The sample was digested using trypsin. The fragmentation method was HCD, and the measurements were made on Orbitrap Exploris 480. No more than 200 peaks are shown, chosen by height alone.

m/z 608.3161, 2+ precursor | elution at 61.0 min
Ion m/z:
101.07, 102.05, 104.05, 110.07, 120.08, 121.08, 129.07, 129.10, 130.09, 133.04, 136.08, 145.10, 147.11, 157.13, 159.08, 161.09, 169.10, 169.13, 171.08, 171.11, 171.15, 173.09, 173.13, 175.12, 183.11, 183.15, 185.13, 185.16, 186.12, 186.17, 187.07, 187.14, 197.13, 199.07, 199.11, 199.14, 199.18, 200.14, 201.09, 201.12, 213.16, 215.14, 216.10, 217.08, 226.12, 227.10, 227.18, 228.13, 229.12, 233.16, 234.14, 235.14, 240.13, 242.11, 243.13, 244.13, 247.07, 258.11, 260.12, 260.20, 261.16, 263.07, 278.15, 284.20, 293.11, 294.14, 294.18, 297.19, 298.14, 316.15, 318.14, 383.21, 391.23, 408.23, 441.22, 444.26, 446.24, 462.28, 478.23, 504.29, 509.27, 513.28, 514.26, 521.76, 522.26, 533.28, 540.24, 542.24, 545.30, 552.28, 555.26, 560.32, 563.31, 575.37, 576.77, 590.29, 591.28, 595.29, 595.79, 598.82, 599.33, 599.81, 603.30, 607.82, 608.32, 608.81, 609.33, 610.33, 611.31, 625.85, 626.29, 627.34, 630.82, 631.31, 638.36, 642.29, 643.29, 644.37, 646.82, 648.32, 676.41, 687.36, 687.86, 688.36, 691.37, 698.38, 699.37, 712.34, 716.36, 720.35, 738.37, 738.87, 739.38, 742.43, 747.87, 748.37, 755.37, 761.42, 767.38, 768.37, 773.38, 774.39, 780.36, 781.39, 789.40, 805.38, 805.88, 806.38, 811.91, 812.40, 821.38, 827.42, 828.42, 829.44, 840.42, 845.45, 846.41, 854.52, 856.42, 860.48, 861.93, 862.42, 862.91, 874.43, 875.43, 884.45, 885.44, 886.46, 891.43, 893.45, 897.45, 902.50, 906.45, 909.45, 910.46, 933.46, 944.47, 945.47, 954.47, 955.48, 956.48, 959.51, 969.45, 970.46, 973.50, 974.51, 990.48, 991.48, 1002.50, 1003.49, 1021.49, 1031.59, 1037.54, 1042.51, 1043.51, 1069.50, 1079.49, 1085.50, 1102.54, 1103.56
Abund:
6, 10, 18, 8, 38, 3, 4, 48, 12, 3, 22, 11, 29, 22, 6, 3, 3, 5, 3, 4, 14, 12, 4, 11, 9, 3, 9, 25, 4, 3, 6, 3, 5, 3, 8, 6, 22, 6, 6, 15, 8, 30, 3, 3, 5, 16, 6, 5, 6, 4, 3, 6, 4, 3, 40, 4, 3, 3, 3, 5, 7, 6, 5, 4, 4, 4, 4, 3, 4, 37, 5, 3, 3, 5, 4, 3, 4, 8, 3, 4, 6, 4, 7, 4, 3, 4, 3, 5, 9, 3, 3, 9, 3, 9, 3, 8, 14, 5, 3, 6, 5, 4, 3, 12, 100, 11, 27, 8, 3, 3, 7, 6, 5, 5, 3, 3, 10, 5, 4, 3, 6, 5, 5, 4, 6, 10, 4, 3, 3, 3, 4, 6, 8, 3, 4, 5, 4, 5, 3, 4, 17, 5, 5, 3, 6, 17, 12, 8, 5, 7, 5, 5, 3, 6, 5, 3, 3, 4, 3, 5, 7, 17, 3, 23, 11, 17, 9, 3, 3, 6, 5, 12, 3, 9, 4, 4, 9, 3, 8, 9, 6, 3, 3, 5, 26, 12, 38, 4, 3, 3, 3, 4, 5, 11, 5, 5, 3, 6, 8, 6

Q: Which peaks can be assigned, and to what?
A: 147.11: y1+ | 261.16: y2+ | 408.23: y3+ | 509.27: y4+ | 773.38: y6+ | 874.43: y7+ | 973.50: y8+ | 1102.54: y9+ | 243.13: b2+ | 955.48: b8+ | 129.10: y1-H2O+ | 130.09: y1-NH3+ | 244.13: y2-NH3+ | 755.37: y6-H2O+ | 856.42: y7-H2O+ | 215.14: a2+ | 599.81: precursor-NH3++ | 608.32: precursor++ | 102.05: immonium E | 120.08: immonium F | 136.08: immonium Y | 121.08: immonium F iso1 | 608.81: precursor++ iso1 | 774.39: y6+ iso1 | 875.43: y7+ iso1 | 956.48: b8+ iso1 | 974.51: y8+ iso1

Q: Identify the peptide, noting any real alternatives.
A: LEVTYTTFNK, probability 99%
Probably mixed in: M[+15.9949]DGGTLANYMK (2+), giving 263.07: b2+ | 278.15: y2+ | 441.22: y3+ | 555.26: y4+ | 739.38: y6+ | 897.45: y8+ | 954.47: y9+ | 1069.50: y10+